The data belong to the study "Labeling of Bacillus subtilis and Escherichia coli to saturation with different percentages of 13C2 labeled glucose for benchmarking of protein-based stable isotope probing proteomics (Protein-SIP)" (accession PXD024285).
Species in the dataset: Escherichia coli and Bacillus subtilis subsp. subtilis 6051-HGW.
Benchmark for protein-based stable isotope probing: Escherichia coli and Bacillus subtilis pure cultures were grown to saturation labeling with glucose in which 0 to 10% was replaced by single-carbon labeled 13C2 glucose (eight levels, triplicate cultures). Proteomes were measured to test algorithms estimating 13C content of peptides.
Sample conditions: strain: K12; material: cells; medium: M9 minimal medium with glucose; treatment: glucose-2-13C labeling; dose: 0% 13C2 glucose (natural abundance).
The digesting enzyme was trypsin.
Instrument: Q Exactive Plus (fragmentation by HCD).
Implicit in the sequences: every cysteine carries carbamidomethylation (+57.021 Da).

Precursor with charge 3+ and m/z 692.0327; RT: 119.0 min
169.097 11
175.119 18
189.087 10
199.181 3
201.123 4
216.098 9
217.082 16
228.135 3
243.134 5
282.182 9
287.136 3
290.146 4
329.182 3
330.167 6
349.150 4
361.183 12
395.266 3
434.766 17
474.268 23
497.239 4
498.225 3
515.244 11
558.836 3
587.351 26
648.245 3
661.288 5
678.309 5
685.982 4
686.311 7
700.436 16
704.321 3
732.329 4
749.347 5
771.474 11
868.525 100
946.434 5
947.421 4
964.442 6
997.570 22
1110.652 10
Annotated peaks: 175.119 -> y1 +R, 290.146 -> y2 +D, 361.183 -> y3 +A, 474.268 -> y4 +I, 587.351 -> y5 +L, 700.436 -> y6 +L, 771.474 -> y7 +A, 868.525 -> y8 +P, 434.766 -> y8^2, 997.570 -> y9 +E, 1110.652 -> y10 +I, 217.082 -> b2 +SE, 330.167 -> b3 +L, 515.244 -> b5 +NA, 678.309 -> b6 +Y, 749.347 -> b7 +A, 964.442 -> b9 +SQ, 497.239 -> b5-H2O, 498.225 -> b5-NH3, 661.288 -> b6-NH3, 946.434 -> b9-H2O, 189.087 -> a2, 169.097 -> int. PA, 216.098 -> int. SQ, 228.135 -> int. LN, 243.134 -> int. EL, 282.182 -> int. PAL, 287.136 -> int. ASQ, 329.182 -> int. SQI, 349.150 -> int. NAY, 395.266 -> int. PALL
Likeliest peptide: SELNAYASQIEPALLIADR
Conf.: 99%
Elemental formula: C91H148N24O31
Matched intensity: 92%
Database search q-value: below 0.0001
Source protein: Enterobactin synthase component E (entE, Q8XBV3)
Location: 110-128
Species: Escherichia coli
Observed mass: 2073.076 Da
Order taken from the database: S1-E2, N4-A5, S8-Q9